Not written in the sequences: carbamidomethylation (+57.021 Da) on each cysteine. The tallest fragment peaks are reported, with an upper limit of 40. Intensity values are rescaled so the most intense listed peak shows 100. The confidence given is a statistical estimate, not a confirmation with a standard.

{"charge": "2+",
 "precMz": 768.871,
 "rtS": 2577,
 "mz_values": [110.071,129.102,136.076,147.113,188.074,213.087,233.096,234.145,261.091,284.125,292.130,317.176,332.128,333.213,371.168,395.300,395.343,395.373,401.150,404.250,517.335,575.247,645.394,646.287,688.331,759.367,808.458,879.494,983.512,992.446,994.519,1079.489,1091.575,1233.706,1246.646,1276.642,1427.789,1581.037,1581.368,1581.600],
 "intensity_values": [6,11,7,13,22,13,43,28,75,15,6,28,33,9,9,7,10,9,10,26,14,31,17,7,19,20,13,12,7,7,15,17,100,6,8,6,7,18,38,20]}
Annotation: 147.113 [y1], 234.145 [y2], 333.213 [y3], 404.250 [y4], 517.335 [y5], 645.394 [y6], 808.458 [y7], 879.494 [y8], 994.519 [y9], 1091.575 [y10], 261.091 [b2], 332.128 [b3], 129.102 [y1-18], 233.096 [a2], 213.087 [int. PD], 284.125 [int. PDA], 292.130 [int. YQ], 575.247 [int. PDAYQ], 688.331 [int. PDAYQI], 136.076 [immonium Y]
Leading candidate: MEANPDAYQIAVSK
Match confidence: 0.99
PTMs: none
Elemental formula: C66H105N17O23S
Calculated mass: 1535.7290 Da
Measured neutral mass: 1535.727 Da
Residues the ladder does not order: M1-E2

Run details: Species: Schistosoma mansoni. Experimental condition: material: esophageal fragment; time: adult, 45 days after mouse infection. Cleaved with trypsin.